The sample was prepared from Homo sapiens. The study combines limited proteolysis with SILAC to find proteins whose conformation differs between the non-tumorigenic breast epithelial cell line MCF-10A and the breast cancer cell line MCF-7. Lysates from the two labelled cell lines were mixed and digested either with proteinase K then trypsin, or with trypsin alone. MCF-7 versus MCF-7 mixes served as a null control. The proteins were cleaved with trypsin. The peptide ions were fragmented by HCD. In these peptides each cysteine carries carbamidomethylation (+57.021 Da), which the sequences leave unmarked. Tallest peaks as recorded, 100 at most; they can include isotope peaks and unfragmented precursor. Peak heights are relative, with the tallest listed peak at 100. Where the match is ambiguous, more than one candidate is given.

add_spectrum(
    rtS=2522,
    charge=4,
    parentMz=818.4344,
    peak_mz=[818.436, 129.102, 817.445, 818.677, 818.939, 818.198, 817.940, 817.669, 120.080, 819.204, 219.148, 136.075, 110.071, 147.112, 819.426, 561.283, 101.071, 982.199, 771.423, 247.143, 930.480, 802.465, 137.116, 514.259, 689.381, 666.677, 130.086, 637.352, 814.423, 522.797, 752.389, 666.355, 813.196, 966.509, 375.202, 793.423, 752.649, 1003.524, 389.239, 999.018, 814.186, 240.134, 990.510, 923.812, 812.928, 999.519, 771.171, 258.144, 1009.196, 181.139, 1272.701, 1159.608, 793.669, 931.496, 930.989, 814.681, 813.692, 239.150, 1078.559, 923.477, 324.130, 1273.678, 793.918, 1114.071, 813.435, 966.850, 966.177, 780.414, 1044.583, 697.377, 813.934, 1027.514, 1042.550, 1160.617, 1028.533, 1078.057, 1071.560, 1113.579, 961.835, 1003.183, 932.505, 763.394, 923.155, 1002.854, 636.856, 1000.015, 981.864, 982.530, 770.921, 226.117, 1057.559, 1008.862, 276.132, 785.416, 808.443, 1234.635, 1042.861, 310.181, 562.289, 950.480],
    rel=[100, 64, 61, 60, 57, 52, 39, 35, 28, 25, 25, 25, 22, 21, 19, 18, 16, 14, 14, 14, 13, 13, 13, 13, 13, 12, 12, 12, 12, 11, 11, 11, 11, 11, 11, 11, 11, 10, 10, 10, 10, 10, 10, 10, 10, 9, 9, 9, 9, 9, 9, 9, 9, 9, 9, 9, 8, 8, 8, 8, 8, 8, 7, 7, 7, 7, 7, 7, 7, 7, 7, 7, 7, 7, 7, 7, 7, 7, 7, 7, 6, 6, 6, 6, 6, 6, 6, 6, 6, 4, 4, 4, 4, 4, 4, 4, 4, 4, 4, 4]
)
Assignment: VFQKYTKYSKHDMNKVLDLELKGDIEK selected as M+1 [probable]
Modified residues: none; Formula: C148H237N37O44S; Monoisotopic mass: 3268.7166 Da; Intensity explained: 40%; Bond coverage: 17 of 26; Source protein: Annexin A1 (ANXA1, P04083); Location: 236-262; Observed mass: 3269.708 Da (M+1 peak)
Annotation:
imm Q	101.071
imm H	110.071
imm F	120.080
y1-H2O	129.102
y1-NH3	130.086
imm Y	136.075
y1	147.112
a2	219.148
b2	247.143
y2-H2O	258.144
internal FQ	276.132
b3	375.202
y3	389.239
y9²⁺	522.797
y5	561.283
y5 M+1	562.289
y11²⁺	636.856
b10²⁺	637.352
b5	666.355
b16³⁺	666.677
y6	689.381
b11-NH3²⁺	697.377
b12²⁺	763.394
b19³⁺	780.414
y26⁴⁺	793.423
y26⁴⁺ M+1	793.669
y26⁴⁺ M+2	793.918
y7	802.465
y23³⁺	923.155
y16²⁺	930.480
y16²⁺ M+1	930.989
y16²⁺ M+2	931.496
b16-H2O²⁺	990.510
y17²⁺	999.018
y17²⁺ M+1	999.519
y17²⁺ M+2	1000.015
y9	1044.583
y26³⁺	1057.559
b18²⁺	1113.579
b18²⁺ M+1	1114.071
y10	1159.608
y10 M+1	1160.617
b20²⁺	1234.635
y11	1272.701
b10	1273.678